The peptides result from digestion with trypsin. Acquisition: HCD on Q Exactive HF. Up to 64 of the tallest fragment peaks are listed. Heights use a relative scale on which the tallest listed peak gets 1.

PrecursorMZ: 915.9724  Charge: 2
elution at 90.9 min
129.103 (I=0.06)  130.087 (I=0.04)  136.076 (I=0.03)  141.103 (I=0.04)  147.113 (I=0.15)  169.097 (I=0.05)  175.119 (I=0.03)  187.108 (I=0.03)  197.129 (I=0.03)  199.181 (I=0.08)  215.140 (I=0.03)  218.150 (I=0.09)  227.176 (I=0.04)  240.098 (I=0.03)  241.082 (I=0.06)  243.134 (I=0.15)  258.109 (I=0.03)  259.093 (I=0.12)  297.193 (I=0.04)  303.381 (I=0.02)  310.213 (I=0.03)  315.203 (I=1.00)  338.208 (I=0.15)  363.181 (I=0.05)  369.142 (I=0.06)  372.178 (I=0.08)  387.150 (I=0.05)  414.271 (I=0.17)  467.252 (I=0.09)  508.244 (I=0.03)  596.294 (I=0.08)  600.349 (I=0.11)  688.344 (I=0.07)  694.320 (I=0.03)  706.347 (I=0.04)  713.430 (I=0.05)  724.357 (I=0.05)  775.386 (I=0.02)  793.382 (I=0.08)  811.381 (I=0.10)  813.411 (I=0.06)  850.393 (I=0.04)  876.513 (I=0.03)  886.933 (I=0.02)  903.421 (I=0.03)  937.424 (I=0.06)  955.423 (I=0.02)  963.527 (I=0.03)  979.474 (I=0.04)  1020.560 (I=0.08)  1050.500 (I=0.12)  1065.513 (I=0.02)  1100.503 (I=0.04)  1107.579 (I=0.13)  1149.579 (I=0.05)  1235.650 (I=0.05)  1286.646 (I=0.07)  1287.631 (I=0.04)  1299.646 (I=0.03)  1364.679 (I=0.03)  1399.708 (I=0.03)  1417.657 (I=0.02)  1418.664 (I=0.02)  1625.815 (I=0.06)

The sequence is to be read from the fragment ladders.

Precursor record: m/z 915.9724 | charge 2+ | neutral mass 1829.930 Da.

The y ladder begins at 19.018 (water plus a proton) and is read from the C-terminus:
y1 147.113: +128.095 = K
y2 218.150: +71.037 = A
y3 315.203: +97.053 = P
y4 414.271: +99.068 = V
y5 600.349: +186.078 = W
y6 713.430: +113.081 = L/I
y7 876.513: +163.083 = Y
y8 963.527: +87.014 = S
y9 1020.560: +57.033 = G
y10 1107.579: +87.019 = S
y11 1235.650: +128.071 = Q
y12 1364.679: +129.029 = E
Last y ion to whole peptide (MH+): 466.26 = residues left unassigned

Start at 1.007 (a proton) and follow the b series from the N-terminus:
b ion 338.208: +337.201 = residues left unassigned
b ion 467.252: +129.044 = E
b ion 596.294: +129.042 = E
b ion 724.357: +128.063 = Q
b ion 811.381: +87.024 = S
b ion 955.423: +144.042 = a gap (could be G + S, in either order)
b ion 1417.657: +462.234 = residues left unassigned

The steps fix <337.201>EEQSGSYLWVPAK, where a mass stands for residues that they leave open. Mass does not tell L from I, so L stands for either.

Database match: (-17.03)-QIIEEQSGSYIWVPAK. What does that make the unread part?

337.201 Da is (-17.03)-QII, whose residues add up to 337.200.
Its calculated mass is 1829.920 Da, and the precursor gives 1829.930.

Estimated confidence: 99%
Matched peaks:
* 147.113 = y1 +K
* 218.150 = y2 +A
* 315.203 = y3 +P
* 414.271 = y4 +V
* 600.349 = y5 +W
* 713.430 = y6 +I
* 876.513 = y7 +Y
* 963.527 = y8 +S
* 1020.560 = y9 +G
* 1107.579 = y10 +S
* 1235.650 = y11 +Q
* 1364.679 = y12 +E
* 338.208 = b3 +(-17.03)-QII
* 467.252 = b4 +E
* 596.294 = b5 +E
* 724.357 = b6 +Q
* 811.381 = b7 +S
* 955.423 = b9 +GS
* 1417.657 = b12 +YIW
* 129.103 = y1-18
* 130.087 = y1-17
* 297.193 = y3-18
* 706.347 = b6-18
* 793.382 = b7-18
* 850.393 = b8-18
* 937.424 = b9-18
* 1100.503 = b10-18
* 197.129 = a2
* 310.213 = a3
* 141.103 = PA-28 internal
* 169.097 = PA internal
* 199.181 = II-28 internal
* 215.140 = IE-28 internal
* 227.176 = II internal
* 240.098 = EQ-18 internal
* 241.082 = EE-18 internal
* 243.134 = IE internal
* 258.109 = EQ internal
* 259.093 = EE internal
* 369.142 = EEQ-18 internal
* 372.178 = IEE internal
* 387.150 = EEQ internal
* 136.076 = imm Y
* 1418.664 = b12 13C